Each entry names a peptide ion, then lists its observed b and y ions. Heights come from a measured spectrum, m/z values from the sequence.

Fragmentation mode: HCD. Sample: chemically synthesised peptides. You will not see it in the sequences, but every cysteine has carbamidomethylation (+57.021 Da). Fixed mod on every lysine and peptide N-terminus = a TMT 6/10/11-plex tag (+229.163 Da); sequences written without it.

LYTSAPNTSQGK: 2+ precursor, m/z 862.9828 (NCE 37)
343.25 46 b1
376.28 9 y1
433.30 19 y2
480.77 1 y7(2+)
506.32 22 b2
561.36 10 y3
607.37 15 b3
648.39 12 y4
694.40 27 b4
749.44 7 y5
765.43 22 b5
863.48 100 y6
960.53 37 y7
976.53 3 b7
1031.57 8 y8
1077.58 2 b8
1118.60 7 y9
1164.61 2 b9
1219.65 6 y10
1292.67 1 b10

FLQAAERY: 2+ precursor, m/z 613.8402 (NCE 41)
182.08 10 y1
338.18 34 y2
377.24 69 b1
467.22 5 y3
490.32 60 b2
523.30 5 b7(2+)
538.26 9 y4
609.30 14 y5
618.38 100 b3
689.42 72 b4
737.36 12 y6
760.46 34 b5
850.44 19 y7
889.50 22 b6

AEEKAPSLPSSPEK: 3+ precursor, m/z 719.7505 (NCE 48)
301.21 41 b1
301.69 8 y3(2+)
345.21 3 y4(2+)
376.28 100 y1
430.25 56 b2
458.78 42 b4(2+)
493.79 3 y7(2+)
494.30 40 b5(2+)
505.32 27 y2
542.82 10 b6(2+)
559.29 57 b3
586.34 43 b7(2+)
602.37 84 y3
642.88 5 b8(2+)
689.40 25 y4
776.44 18 y5
873.49 28 y6
916.55 19 b4
986.57 7 y7
987.59 12 b5
1170.66 2 y9
1171.67 5 b7

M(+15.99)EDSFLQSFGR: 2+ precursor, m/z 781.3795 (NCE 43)
175.12 62 y1
232.14 13 y2
377.21 5 b1
379.21 21 y3
466.24 24 y4
471.25 4 y8(2+)
594.30 11 y5
707.38 10 y6
854.45 17 y7
855.38 12 b5
941.48 100 y8
968.46 4 b6
1056.51 18 y9
1185.55 20 y10